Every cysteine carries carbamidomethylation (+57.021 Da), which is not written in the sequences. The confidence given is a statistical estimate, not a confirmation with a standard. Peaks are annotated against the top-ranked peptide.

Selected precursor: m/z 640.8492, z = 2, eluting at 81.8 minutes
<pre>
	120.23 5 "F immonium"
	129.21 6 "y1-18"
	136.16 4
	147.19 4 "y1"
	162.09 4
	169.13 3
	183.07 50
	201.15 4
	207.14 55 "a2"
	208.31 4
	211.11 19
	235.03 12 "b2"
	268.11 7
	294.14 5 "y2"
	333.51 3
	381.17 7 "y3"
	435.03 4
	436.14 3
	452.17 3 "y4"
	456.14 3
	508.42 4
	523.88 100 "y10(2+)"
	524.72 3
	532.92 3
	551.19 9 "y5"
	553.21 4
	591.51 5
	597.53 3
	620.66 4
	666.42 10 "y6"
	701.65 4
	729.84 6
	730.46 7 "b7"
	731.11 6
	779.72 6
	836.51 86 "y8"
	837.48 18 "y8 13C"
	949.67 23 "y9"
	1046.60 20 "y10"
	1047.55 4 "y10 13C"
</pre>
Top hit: SFPIGIDVASFK (high)
Modified residues: none
Theoretical neutral mass: 1279.6812 Da
Mass error: +2.0 ppm
Cleavages seen: 9 of 11
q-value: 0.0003
Species: Methylorubrum extorquens
Order not shown by the fragments: S1-F2, G5-I6

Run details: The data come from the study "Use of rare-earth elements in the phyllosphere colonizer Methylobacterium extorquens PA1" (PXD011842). The sample material stems from Methylorubrum extorquens PA1. Sample details: strain: PA1; material: bacterial cells. Proteins were subjected to digestion with trypsin. Instrument: Orbitrap Fusion; fragmentation: HCD. Fragment masses are of low resolution, good to about 0.5 m/z.